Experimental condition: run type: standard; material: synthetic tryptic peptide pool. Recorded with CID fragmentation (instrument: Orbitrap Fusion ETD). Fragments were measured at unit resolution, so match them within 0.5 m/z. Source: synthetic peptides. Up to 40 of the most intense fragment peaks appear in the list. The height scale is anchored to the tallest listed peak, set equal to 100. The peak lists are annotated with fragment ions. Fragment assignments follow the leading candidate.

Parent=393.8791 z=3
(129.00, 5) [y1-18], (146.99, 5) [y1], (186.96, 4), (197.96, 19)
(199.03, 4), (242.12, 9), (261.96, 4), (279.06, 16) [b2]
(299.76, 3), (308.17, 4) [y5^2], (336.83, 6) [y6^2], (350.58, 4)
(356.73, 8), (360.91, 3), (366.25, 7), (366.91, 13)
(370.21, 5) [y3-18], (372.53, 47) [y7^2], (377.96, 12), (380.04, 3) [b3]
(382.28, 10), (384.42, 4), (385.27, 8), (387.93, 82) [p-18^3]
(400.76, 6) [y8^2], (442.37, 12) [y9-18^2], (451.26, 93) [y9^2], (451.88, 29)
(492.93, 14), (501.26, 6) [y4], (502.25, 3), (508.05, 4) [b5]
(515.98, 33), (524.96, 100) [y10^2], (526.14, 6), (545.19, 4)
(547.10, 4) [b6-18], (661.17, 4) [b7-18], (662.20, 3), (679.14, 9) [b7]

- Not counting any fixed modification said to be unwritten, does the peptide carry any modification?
  Yes, it has oxidation on M2.

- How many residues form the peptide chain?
  Its length is 11 residues.

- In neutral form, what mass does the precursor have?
  The expression (m/z − 1.00728) × 3 evaluates to 1178.615 Da.

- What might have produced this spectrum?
  MM[Oxidation]TGAGNILKK - fairly confident / M[Oxidation]MTGAGNILKK - doubtful
The site of the modification is ambiguous.